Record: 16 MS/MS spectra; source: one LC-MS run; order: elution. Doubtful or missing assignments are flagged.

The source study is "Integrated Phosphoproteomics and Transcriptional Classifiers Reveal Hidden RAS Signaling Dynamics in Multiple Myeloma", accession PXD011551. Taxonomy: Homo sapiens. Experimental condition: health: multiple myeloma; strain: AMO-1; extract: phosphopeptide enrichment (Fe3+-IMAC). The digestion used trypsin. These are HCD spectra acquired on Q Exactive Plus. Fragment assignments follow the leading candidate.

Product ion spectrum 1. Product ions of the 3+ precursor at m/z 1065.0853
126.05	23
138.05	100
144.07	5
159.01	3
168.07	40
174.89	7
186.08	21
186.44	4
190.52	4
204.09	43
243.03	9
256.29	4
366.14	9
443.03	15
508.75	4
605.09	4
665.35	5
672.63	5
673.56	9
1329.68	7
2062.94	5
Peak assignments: nothing assigned
Peptide call: no peptide assigned
Observed mass: 3192.234 Da

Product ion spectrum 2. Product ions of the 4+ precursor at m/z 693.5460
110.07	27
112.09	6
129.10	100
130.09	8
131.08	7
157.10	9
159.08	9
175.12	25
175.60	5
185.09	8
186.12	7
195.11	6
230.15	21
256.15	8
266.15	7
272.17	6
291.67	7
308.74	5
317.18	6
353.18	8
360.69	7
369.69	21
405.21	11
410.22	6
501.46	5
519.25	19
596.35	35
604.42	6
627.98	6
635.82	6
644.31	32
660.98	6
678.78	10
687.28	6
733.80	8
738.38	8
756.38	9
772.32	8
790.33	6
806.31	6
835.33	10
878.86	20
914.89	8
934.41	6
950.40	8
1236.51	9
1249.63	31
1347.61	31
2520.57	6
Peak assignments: nothing assigned
Peptide call: none found
Observed mass: 2770.155 Da

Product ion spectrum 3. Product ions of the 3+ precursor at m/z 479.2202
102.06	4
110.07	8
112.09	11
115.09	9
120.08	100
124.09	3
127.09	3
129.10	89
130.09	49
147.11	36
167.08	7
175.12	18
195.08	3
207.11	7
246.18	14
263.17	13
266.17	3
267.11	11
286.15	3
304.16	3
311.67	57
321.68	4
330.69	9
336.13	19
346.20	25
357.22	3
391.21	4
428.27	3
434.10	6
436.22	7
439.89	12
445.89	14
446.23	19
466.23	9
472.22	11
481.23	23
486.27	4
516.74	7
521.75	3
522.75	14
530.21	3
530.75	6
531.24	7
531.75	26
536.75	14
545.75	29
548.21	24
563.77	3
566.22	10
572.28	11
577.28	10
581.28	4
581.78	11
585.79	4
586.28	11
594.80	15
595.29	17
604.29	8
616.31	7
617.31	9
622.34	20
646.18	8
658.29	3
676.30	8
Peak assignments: nothing assigned
Peptide call: not identified
Observed mass: 1434.639 Da

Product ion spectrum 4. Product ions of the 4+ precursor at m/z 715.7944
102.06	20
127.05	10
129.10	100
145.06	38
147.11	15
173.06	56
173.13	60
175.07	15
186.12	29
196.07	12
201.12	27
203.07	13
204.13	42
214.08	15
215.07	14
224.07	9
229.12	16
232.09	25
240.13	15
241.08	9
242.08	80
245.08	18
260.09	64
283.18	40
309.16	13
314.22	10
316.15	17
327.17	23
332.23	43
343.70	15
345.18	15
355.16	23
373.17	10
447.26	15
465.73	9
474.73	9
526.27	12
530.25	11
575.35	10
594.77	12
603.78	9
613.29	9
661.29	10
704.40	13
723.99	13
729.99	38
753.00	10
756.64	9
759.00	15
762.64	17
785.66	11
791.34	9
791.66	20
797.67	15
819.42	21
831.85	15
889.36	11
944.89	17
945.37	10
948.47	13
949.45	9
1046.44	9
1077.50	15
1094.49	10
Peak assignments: nothing assigned
Peptide call: no reliable match
Observed mass: 2859.148 Da

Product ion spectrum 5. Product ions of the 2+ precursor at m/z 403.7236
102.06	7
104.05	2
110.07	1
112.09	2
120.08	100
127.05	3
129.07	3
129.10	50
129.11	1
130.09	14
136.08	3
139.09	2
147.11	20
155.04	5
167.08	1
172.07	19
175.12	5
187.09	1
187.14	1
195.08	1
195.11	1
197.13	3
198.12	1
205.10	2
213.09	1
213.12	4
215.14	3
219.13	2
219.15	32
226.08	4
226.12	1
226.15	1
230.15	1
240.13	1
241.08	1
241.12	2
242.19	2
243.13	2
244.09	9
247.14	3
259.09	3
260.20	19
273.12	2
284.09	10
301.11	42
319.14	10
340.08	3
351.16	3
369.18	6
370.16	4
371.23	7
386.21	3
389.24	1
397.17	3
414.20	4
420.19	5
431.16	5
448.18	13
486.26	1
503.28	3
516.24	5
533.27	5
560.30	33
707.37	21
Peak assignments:
mz,ion
102.06,immonium E
120.08,immonium F
129.10,y1-H2O
130.09,y1-NH3
147.11,y1
172.07,internal GN
205.10,internal FG
215.14,internal EI-CO
219.15,a2
226.08,internal NE-H2O
242.19,y2-H2O
243.13,internal EI
244.09,internal NE
247.14,b2
260.20,y2
301.11,internal GNE
319.14,internal FGN
371.23,y3-H2O
389.24,y3
414.20,internal GNEI
448.18,internal FGNE
486.26,y4-NH3
503.28,y4
560.30,y5
707.37,y6
Peptide call: VFGNEIK
Chance of being right: 98%
Molecular formula: C37H59N9O11 | Precursor error: -0.9 ppm | Observed mass: 805.433 Da

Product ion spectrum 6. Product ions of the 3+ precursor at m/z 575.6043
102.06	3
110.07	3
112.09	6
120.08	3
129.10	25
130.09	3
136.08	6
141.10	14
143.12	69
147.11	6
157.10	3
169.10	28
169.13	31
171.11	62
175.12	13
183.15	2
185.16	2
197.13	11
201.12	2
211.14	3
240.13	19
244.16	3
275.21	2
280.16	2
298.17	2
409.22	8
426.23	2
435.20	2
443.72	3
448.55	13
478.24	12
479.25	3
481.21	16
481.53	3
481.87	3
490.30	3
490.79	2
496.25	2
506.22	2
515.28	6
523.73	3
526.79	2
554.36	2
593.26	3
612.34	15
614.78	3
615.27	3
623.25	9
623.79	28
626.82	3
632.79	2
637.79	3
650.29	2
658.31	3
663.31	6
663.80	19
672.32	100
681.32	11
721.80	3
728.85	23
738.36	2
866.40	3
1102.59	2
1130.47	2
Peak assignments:
mz,ion
110.07,immonium H
112.09,immonium R-NH3
120.08,immonium F
143.12,a2
169.13,internal PV-CO
171.11,b2
175.12,y1
183.15,internal LP-CO
197.13,internal PV
201.12,internal VT
211.14,internal LP
409.22,y3
443.72,y7-H3PO4^2+
478.24,y4-H3PO4
481.21,y11^3+
523.73,y8-H3PO4^2+
593.26,y5-H3PO4
623.25,y9^2+
623.79,y10-H3PO4^2+
672.32,y11-H3PO4^2+
728.85,y12-H3PO4^2+
Peptide call: AVLPVTC[+57.0215]HRDS[+79.9663]FSR
Chance of being right: 85%
Molecular formula: C70H114N23O24PS | Precursor error: +2.6 ppm | Observed mass: 1723.791 Da

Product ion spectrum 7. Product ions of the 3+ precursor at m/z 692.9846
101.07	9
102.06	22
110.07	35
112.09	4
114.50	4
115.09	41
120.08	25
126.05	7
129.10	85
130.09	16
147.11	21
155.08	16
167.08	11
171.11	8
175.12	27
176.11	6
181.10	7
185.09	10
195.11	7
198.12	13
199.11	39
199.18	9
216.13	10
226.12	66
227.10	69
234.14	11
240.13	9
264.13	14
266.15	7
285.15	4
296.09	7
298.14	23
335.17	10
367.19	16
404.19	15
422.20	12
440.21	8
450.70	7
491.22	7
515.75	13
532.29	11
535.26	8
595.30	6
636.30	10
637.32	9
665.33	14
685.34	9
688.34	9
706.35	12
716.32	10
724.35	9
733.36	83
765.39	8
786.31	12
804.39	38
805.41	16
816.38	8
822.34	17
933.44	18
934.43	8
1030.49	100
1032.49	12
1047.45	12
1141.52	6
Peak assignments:
mz,ion
101.07,immonium Q
102.06,immonium E
112.09,immonium R-NH3
175.12,y1
198.12,b2-H2O
199.11,b2-NH3
216.13,b2
240.13,b5-H3PO4^2+
266.15,internal PPA
285.15,b3-H3PO4
298.14,internal PEA
367.19,y6^2+
440.21,internal PPASS
515.75,y9^2+
535.26,y4
636.30,y5
724.35,b8-H3PO4
733.36,y6
804.39,y7
822.34,b8
933.44,y8
1030.49,y9
1047.45,b10
1141.52,y10-NH3
Peptide call: KSS[+79.9663]PPASSPQPEAPTSSWR
Chance of being right: 80%
Other candidates: KSSPPASS[+79.9663]PQPEAPTSSWR (10%); KSSPPAS[+79.9663]SPQPEAPTSSWR (5%)
Observed mass: 2075.932 Da

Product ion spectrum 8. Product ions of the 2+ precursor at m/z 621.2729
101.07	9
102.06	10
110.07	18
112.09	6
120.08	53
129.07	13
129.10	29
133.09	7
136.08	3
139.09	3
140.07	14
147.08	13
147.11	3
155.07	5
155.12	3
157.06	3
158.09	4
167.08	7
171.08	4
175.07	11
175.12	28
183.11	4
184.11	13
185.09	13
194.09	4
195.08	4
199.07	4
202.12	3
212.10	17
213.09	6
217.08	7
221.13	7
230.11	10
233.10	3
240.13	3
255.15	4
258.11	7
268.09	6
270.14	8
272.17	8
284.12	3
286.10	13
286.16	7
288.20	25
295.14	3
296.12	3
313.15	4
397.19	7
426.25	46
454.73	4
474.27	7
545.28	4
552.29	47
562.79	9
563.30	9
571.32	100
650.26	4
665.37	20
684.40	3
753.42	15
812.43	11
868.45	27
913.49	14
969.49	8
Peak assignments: nothing assigned
Peptide call: unidentified
Observed mass: 1240.531 Da

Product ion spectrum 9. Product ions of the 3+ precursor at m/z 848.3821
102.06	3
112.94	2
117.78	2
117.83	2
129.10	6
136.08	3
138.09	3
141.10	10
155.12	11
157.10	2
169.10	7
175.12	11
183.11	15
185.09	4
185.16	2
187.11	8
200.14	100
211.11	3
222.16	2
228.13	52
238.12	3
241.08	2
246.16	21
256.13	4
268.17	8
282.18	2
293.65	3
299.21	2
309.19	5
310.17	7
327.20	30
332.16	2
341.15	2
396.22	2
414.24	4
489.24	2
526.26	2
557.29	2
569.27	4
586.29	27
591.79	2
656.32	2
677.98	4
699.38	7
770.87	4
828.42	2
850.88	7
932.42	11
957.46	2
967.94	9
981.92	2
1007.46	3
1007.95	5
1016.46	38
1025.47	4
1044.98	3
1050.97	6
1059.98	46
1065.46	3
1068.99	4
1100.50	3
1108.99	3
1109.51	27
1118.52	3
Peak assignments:
mz,ion
102.06,immonium E
136.08,immonium Y
141.10,internal PA-CO
157.10,internal SP-CO
169.10,internal PA
175.12,y1
185.09,internal SP
187.11,internal VS
200.14,a2
211.11,b2-NH3
228.13,b2
238.12,internal SPA-H2O
246.16,y2
256.13,internal SPA
268.17,internal IPG
293.65,y6^2+
299.21,a3
309.19,b3-H2O
310.17,b3-NH3
327.20,b3
332.16,internal PAY
341.15,internal PGGE
396.22,b4-H2O
414.24,b4
489.24,y5
557.29,y10^2+
569.27,y6-NH3
586.29,y6
591.79,y11-H3PO4^2+
656.32,y12-H3PO4^2+
699.38,y7
770.87,y14-H3PO4^2+
828.42,y8
850.88,y15-H3PO4^2+
932.42,y16-H3PO4^2+
957.46,y9
967.94,y17-H3PO4^2+
1016.46,y18-H3PO4^2+
1059.98,y19-H3PO4^2+
1065.46,y18^2+
1100.50,b20-H3PO4^2+
1109.51,y20-H3PO4^2+
Peptide call: NLVSPAYC[+57.0215]TQES[+79.9663]REEIPGGEAR
Chance of being right: 98%
Molecular formula: C102H164N31O41PS | Precursor error: +3.4 ppm | Observed mass: 2542.124 Da

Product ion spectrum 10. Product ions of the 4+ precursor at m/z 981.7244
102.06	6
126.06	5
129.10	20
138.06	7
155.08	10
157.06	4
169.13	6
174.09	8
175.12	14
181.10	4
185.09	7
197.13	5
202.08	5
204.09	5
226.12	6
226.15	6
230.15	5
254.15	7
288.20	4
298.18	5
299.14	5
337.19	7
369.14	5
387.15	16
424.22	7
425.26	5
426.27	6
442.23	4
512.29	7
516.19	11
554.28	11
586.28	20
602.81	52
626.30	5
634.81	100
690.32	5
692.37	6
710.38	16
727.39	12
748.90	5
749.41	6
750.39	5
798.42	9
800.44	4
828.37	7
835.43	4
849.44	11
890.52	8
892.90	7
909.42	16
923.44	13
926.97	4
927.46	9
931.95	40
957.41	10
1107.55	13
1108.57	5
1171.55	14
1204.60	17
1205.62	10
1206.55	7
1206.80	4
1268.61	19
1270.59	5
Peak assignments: nothing assigned
Peptide call: no reliable match
Observed mass: 3922.868 Da

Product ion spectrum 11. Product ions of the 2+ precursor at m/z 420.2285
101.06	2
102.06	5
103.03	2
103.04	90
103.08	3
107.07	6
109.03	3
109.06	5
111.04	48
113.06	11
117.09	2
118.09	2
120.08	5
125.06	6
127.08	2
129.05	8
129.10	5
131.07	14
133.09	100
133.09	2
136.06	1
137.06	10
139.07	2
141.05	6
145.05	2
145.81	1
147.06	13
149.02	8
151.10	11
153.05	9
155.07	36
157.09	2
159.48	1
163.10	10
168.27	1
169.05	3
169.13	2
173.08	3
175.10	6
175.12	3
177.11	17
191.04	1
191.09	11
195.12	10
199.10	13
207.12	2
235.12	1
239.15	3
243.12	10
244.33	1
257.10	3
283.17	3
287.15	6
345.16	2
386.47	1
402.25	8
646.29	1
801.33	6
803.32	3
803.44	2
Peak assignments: nothing assigned
Peptide call: no confident match
Observed mass: 838.442 Da

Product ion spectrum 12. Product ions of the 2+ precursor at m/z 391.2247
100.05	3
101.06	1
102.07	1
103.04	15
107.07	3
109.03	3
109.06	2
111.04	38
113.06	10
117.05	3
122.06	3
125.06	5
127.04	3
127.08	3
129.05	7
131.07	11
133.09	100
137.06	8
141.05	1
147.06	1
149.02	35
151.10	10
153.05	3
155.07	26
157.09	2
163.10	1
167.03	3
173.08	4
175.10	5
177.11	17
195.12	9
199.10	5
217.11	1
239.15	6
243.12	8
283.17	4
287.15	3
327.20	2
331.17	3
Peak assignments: nothing assigned
Peptide call: unassigned
Observed mass: 780.435 Da

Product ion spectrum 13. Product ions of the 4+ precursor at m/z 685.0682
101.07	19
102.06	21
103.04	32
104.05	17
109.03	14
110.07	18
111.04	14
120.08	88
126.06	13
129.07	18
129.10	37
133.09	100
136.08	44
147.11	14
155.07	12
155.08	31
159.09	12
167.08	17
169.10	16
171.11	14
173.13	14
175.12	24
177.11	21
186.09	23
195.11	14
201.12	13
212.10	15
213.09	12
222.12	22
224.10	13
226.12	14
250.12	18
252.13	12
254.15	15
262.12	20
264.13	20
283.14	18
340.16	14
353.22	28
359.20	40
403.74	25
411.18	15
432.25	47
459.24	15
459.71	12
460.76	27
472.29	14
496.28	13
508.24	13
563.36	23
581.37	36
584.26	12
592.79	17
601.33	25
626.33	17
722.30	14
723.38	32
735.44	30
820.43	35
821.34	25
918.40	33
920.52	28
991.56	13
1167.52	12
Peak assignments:
mz,ion
104.05,immonium M
120.08,immonium F
171.11,a2
175.12,y1
186.09,internal GAG
226.12,internal PGA
254.15,internal PGV
262.12,internal GFG
283.14,internal PGAG
340.16,internal PGAGG
359.20,y3
411.18,y7^2+
459.24,y9-H3PO4^2+
459.71,y8^2+
508.24,y9^2+
563.36,b6-H2O
581.37,b6
626.33,y6-H3PO4
723.38,y7-H3PO4
735.44,b8
820.43,y8-H3PO4
918.40,y8
920.52,b11
991.56,b12
Peptide call: TPGVLLPGAGGAAGFGMTS[+79.9663]PPPPTS[+79.9663]PSR
Chance of being right: 60%
Other candidates: TPGVLLPGAGGAAGFGMT[+79.9663]SPPPPTS[+79.9663]PSR (20%); TPGVLLPGAGGAAGFGMTS[+79.9663]PPPPT[+79.9663]SPSR (10%)
Observed mass: 2736.244 Da

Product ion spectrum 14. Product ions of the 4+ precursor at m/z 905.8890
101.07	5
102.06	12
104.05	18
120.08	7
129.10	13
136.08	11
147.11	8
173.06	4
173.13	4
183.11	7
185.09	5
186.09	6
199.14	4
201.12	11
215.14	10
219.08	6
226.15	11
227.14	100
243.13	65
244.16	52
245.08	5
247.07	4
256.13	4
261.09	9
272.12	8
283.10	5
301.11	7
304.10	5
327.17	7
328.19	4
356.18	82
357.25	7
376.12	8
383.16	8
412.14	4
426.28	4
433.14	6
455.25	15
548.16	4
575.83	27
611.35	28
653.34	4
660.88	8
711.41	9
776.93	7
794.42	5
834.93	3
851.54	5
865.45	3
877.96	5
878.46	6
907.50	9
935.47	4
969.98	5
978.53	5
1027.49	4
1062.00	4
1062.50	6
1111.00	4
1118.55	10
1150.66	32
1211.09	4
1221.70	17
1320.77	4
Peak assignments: nothing assigned
Peptide call: no peptide assigned
Observed mass: 3619.527 Da

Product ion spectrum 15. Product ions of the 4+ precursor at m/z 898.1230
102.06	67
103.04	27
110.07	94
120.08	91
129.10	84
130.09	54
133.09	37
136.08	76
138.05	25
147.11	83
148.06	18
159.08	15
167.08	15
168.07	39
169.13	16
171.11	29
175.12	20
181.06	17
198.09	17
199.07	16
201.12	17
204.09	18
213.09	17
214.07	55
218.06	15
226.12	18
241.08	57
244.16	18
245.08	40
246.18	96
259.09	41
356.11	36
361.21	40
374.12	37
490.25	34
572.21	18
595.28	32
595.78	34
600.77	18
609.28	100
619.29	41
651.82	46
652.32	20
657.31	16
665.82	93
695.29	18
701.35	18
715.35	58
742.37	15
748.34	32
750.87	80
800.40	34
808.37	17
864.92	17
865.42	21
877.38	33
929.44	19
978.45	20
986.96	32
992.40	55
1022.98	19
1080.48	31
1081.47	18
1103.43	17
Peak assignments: nothing assigned
Peptide call: unknown
Observed mass: 3588.463 Da

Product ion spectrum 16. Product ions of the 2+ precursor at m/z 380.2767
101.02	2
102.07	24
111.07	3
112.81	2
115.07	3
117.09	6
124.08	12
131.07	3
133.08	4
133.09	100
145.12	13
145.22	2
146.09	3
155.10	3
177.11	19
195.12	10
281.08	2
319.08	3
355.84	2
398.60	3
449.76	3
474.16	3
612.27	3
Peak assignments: nothing assigned
Peptide call: none found
Observed mass: 758.539 Da